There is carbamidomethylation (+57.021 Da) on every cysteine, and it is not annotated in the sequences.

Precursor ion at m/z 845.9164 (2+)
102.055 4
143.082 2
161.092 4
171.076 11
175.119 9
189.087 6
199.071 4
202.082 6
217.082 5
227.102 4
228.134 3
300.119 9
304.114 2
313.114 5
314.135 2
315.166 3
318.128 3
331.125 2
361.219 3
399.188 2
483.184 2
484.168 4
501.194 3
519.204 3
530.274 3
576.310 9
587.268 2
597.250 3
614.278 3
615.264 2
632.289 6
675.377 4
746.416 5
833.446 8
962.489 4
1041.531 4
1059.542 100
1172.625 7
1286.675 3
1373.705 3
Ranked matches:
1. TSESNLPESAVSQSVR - firm, 99%
Modified residues: none; Elemental formula: C68H115N21O29; Calculated mass: 1689.8170 Da; Share of listed intensity explained: 94%; Bonds covered: 12 of 15; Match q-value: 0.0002; Neutral mass: 1689.818 Da
Assigned peaks: y10 1059.542 | b2-18 171.076 | y5 576.310 | b3-18 300.119 | y1 175.119 | y8 833.446 | y11 1172.625 | b6 632.289 | int(SN) 202.082 | b2 189.087 | int(ESN-18) 313.114 | int(SE) 217.082 | y7 746.416 | y9 962.489 | immonium E 102.055 | y10-18 1041.531 | y6 675.377 | a2 161.092 | int(SE-18) 199.071 | int(PE) 227.102 | b5-18 501.194 | b6-18 614.278 | b3 318.128 | int(SNL) 315.166 | y12 1286.675 | y10^2+ 530.274 | b5 519.204 | y3 361.219 | y13 1373.705 | int(NL) 228.134 | b6-17 615.264 | int(PES) 314.135 | int(ESN) 331.125 | int(SES) 304.114

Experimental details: Sample: Synechococcus elongatus PCC 7942 = FACHB-805. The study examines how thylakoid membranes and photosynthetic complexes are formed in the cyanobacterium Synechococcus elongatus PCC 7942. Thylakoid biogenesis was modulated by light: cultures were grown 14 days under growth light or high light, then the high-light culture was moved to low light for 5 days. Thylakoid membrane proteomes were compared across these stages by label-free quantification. Digestion enzyme: trypsin. MS/MS acquired on Q Exactive.